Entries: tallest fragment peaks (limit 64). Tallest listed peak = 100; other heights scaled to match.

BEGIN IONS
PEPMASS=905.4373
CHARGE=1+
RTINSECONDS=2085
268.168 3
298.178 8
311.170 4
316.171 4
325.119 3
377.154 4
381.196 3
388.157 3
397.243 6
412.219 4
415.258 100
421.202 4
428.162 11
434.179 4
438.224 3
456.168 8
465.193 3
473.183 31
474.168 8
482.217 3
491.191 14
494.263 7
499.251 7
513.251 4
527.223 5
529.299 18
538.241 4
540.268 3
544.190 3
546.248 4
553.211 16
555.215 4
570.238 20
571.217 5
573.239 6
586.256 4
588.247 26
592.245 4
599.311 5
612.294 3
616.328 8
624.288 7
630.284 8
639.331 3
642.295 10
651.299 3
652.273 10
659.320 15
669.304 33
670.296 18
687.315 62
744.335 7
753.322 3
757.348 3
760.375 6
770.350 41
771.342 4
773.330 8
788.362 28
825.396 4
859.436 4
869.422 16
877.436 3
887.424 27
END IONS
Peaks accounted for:
415.258 y4+
529.299 y5+ +N
616.328 y6+ +S
377.154 b4+
491.191 b5+ +N
588.247 b6+ +P
687.315 b7+ +V
788.362 b8+ +T
397.243 y4-H2O+
599.311 y6-NH3+
473.183 b5-H2O+
474.168 b5-NH3+
570.238 b6-H2O+
571.217 b6-NH3+
669.304 b7-H2O+
670.296 b7-NH3+
770.350 b8-H2O+
771.342 b8-NH3+
659.320 a7+
760.375 a8+
887.424 parent-H2O+
298.178 int PVT
311.170 int NPV
412.219 int NPVT
Matches:
- GTMSNPVTV [very strong]
Modifications: none
Elemental formula: C37H64N10O14S
Explained intensity: 69%
Cleavages seen: 6 of 8
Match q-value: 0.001
From protein: Vascular endothelial zinc finger 1 (VEZF1, Q14119)
Organism: Homo sapiens

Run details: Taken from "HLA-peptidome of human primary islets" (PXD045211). Derived from Homo sapiens. The sample: material: pancreatic islets; clinical group: non-diabetic donor; treatment: none (untreated); extract: HLA class I-bound peptides (W6/32 immunoprecipitation). The peptides were not produced by a protease digestion step. Acquisition was done on timsTOF SCP.